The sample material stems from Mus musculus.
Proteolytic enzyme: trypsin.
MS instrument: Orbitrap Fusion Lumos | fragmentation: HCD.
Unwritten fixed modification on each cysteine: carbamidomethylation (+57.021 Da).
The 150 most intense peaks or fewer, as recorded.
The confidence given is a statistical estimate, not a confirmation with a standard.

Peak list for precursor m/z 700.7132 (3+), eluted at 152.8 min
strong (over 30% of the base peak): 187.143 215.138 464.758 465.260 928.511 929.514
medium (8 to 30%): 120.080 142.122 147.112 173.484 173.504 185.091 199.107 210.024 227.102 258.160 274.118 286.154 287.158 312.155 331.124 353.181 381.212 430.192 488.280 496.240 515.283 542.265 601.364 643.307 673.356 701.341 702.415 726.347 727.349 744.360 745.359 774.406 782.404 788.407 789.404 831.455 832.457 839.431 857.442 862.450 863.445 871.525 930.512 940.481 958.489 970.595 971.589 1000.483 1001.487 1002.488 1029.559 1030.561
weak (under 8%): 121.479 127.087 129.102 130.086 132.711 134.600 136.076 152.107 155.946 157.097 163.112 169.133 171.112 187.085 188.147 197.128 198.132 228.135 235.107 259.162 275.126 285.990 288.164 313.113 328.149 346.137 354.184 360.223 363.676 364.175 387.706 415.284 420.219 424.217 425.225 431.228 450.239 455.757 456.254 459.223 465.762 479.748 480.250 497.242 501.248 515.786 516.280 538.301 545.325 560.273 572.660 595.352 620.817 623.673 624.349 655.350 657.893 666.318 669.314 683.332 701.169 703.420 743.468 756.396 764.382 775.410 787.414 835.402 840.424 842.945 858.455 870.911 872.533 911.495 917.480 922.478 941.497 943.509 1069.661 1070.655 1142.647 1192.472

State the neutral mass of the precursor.
The value is 2099.118 Da, the product of (m/z − 1.00728) and 3.

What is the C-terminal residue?
K (lysine).

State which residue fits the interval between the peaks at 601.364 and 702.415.
The observed gap, 101.051, agrees with the residue mass of threonine (T), 101.048.

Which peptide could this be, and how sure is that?
LTPSPVDFTITPETLQNVK
Certainty: confident

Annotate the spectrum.
147.112 y1 | 360.223 y3 | 488.280 y4 | 601.364 y5 | 702.415 y6 | 831.455 y7 | 928.511 y8 | 464.758 y8²⁺ | 1029.559 y9 | 515.283 y9²⁺ | 1142.647 y10 | 943.509 y17²⁺ | 215.138 b2 | 595.352 b6 | 857.442 b8 | 958.489 b9 | 129.102 y1-H2O | 130.086 y1-NH3 | 911.495 y8-NH3 | 455.757 y8-H2O²⁺ | 456.254 y8-NH3²⁺ | 842.945 y15-NH3²⁺ | 197.128 b2-H2O | 381.212 b4-H2O | 839.431 b8-H2O | 940.481 b9-H2O | 187.143 a2 | 157.097 PS-CO internal | 171.112 TP-CO internal | 185.091 PS internal | 199.107 TP internal | 227.102 PE internal | 312.155 PVD internal | 328.149 TPE internal | 459.223 PVDF internal | 496.240 PSPVD internal | 560.273 PVDFT internal | 643.307 PSPVDF internal | 673.356 PVDFTI internal | 683.332 PETLQN internal | 120.080 imm(F) | 188.147 a2 isotope | 465.260 y8²⁺ isotope | 465.762 y8²⁺ 2nd isotope | 497.242 PSPVD internal isotope | 515.786 y9²⁺ isotope | 703.420 y6 isotope | 832.457 y7 isotope | 929.514 y8 isotope | 930.512 y8 2nd isotope | 1030.561 y9 isotope
Probably mixed in: DSQVVQVVLDGLK/2 at m/z 700.39, with 331.124 b3 | 430.192 b4 | 743.468 y7 | 871.525 y8 | 970.595 y9 | 1069.661 y10